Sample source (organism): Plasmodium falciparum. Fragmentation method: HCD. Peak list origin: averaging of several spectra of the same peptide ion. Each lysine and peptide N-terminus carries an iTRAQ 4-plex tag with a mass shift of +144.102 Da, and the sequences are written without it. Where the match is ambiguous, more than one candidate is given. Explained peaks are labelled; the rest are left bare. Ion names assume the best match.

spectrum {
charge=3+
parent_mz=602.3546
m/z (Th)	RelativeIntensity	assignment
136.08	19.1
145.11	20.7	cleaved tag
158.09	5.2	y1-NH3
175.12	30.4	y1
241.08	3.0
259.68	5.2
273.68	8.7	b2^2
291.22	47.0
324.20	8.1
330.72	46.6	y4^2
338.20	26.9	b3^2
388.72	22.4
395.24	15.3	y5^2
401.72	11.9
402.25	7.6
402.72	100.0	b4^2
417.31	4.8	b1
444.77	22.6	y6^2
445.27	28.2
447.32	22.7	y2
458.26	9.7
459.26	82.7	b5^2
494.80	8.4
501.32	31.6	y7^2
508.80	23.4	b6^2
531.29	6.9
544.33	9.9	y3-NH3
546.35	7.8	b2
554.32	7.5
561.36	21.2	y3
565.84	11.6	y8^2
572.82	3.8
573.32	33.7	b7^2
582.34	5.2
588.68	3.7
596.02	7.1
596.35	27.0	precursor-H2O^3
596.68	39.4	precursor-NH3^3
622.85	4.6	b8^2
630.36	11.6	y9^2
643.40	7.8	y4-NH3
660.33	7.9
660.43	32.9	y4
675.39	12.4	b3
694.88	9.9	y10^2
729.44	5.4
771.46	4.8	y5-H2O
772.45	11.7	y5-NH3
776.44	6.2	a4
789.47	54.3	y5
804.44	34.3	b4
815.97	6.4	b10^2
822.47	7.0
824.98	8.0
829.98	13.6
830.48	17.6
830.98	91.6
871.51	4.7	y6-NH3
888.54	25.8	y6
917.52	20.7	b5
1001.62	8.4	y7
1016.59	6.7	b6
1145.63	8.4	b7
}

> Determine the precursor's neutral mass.
1804.042 Da, i.e. (m/z − 1.00728) × 3.

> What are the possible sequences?
KEEELVEVNKR (confidence 99%)

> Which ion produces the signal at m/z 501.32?
m/z 501.32 is assigned as y7^2, that is, the last 7 residues (LVEVNKR), charge 2+.